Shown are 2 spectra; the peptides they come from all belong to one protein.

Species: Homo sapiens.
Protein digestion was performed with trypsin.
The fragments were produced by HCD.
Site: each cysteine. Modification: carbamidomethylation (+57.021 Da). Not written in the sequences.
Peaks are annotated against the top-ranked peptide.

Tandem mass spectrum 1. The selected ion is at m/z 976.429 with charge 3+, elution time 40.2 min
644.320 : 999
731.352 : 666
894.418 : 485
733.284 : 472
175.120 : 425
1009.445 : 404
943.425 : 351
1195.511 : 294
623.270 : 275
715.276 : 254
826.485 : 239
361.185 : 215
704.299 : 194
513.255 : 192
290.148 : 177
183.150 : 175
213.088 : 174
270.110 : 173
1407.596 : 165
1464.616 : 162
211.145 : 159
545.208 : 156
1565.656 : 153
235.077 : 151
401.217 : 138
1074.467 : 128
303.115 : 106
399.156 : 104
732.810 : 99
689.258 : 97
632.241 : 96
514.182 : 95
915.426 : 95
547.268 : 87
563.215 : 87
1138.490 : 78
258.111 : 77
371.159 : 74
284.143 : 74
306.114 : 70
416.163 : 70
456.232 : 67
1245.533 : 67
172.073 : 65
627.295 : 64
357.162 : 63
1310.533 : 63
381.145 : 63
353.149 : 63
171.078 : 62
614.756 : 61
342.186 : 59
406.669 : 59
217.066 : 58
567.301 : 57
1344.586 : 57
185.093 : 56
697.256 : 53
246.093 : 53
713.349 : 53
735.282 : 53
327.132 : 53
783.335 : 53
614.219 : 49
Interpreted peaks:
171.078  b2-CH4SO
172.073  int(NG)
175.120  y1
183.150  int(PI-CO)
185.093  int(SP)
211.145  int(PI)
213.088  int(PD)
217.066  b2-H2O
235.077  b2
246.093  int(MN)
258.111  int(QE)
270.110  int(GPD)
284.143  int(PW)
290.148  y2
303.115  int(MNG)
306.114  b3
327.132  int(GPDG)
342.186  int(PIM)
361.185  y3
371.159  int(TGPD)
399.156  int(PDGE)
416.163  b4-H2O
456.232  int(PIMN)
513.255  int(PIMNG)
514.182  int(PDGED)
545.208  b5-H2O
547.268  y4
563.215  b5
627.295  y5-NH3
632.241  b6-H2O
644.320  y5
704.299  y12²⁺
713.349  y6-H2O
731.352  y6
732.810  y13²⁺
733.284  b7-H2O
783.335  y14²⁺
894.418  y7
943.425  b9-H2O
1009.445  y8
1074.467  b10-H2O
1138.490  y9
1195.511  y10
1245.533  b12-H2O
1310.533  y11
1407.596  y12
1464.616  y13
1565.656  y14
Best hit: M[+15.9949]SAQESTPIMNGVTGPDGEDYSPWADR, probability 0.99

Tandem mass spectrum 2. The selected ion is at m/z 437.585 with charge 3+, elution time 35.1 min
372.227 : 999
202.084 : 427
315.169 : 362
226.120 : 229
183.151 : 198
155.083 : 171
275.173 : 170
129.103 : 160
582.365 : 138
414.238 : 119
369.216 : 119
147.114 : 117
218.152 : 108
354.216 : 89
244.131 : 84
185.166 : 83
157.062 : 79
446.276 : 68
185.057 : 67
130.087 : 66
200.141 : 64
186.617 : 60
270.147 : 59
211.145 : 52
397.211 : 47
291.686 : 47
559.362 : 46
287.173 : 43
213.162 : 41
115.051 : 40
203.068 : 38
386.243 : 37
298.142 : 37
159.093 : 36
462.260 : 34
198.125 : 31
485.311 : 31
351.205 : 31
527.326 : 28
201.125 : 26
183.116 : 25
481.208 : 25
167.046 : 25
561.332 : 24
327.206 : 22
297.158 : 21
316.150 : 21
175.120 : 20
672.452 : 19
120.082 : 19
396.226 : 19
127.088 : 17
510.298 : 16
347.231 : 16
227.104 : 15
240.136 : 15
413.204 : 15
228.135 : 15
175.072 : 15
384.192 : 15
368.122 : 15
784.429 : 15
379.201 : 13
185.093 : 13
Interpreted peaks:
127.088  int(PG-CO)
129.103  y1-H2O
130.087  y1-NH3
147.114  y1
155.083  int(PG)
175.072  int(SD-CO)
183.151  int(PI-CO)
185.057  b2-NH3
185.166  int(LV-CO)
186.617  y4²⁺
200.141  y2-H2O
201.125  y2-NH3
202.084  b2
203.068  int(SD)
211.145  int(PI)
213.162  int(LV)
218.152  y2
226.120  int(PGA)
228.135  int(NL)
275.173  y3
287.173  a3
291.686  y6²⁺
297.158  b3-H2O
298.142  b3-NH3
315.169  b3
327.206  int(NLV)
354.216  y4-H2O
372.227  y4
386.243  a4
396.226  b4-H2O
397.211  b4-NH3
413.204  int(ISDP)
414.238  b4
485.311  y5
510.298  b5-NH3
527.326  b5
582.365  y6
784.429  y8
Best hit: SNLVISDPIPGAK, probability 0.99

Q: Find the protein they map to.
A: BAR/IMD domain-containing adapter protein 2 (BAIAP2, Q9UQB8).

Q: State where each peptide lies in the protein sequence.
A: SNLVISDPIPGAK (263-275), MSAQESTPIMNGVTGPDGEDYSPWADR (290-316).

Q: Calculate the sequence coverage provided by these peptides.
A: Coverage = 40/552 residues = 7%.